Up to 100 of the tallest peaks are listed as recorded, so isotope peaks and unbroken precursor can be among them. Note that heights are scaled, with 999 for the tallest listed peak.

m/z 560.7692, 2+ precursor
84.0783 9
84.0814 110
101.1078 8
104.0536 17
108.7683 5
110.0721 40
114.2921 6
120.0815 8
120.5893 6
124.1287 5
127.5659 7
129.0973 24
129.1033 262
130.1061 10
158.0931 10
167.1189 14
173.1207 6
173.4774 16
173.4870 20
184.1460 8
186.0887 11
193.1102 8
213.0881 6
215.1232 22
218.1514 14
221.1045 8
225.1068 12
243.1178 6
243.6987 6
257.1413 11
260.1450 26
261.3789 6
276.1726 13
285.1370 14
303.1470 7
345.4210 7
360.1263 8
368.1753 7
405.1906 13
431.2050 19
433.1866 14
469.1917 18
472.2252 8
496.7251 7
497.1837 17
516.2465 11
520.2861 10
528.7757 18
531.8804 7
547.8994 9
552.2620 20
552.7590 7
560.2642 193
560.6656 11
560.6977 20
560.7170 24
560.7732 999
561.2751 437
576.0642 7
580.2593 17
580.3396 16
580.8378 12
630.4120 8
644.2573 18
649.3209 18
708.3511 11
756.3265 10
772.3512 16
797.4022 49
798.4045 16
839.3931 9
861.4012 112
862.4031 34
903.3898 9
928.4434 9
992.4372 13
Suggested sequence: KMPDM[+15.9949]HFKA, near certain, 99%
Mods: oxidation on M5; Precursor error: +3.0 ppm; Matched intensity: 69%; Cleavages seen: 6 of 8; Order not fixed by the main ion series: P3-D4, M5-H6
Interpreted peaks:
immonium K-NH3: 84.0814
a1: 101.1078
immonium M: 104.0536
immonium H: 110.0721
immonium F: 120.0815
y2: 218.1514
b2-NH3: 243.1178
b2: 260.1450
PDM[+15.9949] internal: 360.1263
y7²⁺: 431.2050
b4: 472.2252
y8²⁺: 496.7251
PDM[+15.9949]H internal: 497.1837
b8²⁺: 516.2465
prec-CH4SO²⁺: 528.7757
prec-NH3²⁺: 552.2620
prec-NH3²⁺ isotope: 552.7590
prec²⁺: 560.7732
prec²⁺ isotope: 561.2751
PDM[+15.9949]HF internal: 644.2573
y5: 649.3209
b6: 756.3265
PDM[+15.9949]HFK internal: 772.3512
y7-CH4SO: 797.4022
y7-CH4SO isotope: 798.4045
b7-CH4SO: 839.3931
y7: 861.4012
y7 isotope: 862.4031
b7: 903.3898
y8-CH4SO: 928.4434
y8: 992.4372

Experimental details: The specimen is from Homo sapiens. Sample conditions: run type: fraction series; strain: SK-N-MC expressing HLA-A*02:01; material: cells; health: Ewing sarcoma; treatment: interferon gamma; dose: 100 IU/mL; time: 24 h; extract: HLA class I peptides (bb7.2 immunoprecipitation); fraction: 7. Undigested sample; no protease applied. For these measurements the instrument was Orbitrap Fusion and fragmentation was done by HCD.